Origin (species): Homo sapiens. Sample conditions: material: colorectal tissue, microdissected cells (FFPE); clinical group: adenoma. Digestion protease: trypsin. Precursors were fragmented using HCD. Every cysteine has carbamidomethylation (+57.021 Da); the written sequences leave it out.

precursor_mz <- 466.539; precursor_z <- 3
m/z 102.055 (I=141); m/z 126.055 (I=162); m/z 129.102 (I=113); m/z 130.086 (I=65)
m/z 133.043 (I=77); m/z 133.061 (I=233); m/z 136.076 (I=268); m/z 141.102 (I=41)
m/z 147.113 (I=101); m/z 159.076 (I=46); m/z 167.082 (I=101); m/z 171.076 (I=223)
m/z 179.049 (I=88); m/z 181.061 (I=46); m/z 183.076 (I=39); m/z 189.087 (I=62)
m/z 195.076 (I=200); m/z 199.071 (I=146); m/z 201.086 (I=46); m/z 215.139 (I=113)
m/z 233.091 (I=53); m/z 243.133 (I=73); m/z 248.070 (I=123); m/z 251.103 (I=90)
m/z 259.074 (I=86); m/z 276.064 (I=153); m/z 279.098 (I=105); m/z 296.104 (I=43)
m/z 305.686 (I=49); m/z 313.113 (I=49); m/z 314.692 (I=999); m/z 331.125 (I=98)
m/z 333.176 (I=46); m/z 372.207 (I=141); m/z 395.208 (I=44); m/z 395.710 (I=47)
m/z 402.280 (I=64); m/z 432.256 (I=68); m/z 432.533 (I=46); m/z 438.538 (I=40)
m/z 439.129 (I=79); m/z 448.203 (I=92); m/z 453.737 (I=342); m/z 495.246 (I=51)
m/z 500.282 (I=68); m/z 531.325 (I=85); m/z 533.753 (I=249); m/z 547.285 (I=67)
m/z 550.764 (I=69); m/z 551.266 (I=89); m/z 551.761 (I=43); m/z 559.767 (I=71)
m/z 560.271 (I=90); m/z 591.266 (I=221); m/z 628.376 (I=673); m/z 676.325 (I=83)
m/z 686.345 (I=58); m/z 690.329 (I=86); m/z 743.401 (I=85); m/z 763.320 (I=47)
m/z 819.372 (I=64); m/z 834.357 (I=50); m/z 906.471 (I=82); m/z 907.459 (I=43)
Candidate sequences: {"ESN(deam)CYDPERVK": "very strong"}
Modifications: deamidation on N3
Chemical formula: C57H88N16O23S
Backbone bonds with an ion: 8 of 10
Protein: Clathrin heavy chain 1 (CLTC, Q00610)
Position in protein: 750-760
Protein's organism: Homo sapiens
Measured neutral mass: 1396.595 Da
Peak identities:
- 147.113: y1
- 402.280: y3
- 531.325: y4
- 628.376: y5
- 314.692: y5^2
- 743.401: y6
- 372.207: y6^2
- 906.471: y7
- 453.737: y7^2
- 533.753: y8^2
- 591.266: y9^2
- 129.102: y1-H2O
- 130.086: y1-NH3
- 305.686: y5-H2O^2
- 199.071: b2-H2O
- 102.055: a1
- 189.087: a2
- 248.070: internal-N(deam)C-CO
- 251.103: internal-YD-CO
- 276.064: internal-N(deam)C
- 279.098: internal-YD
- 439.129: internal-N(deam)CY
- 133.043: Imm-C(cam)
- 136.076: Imm-Y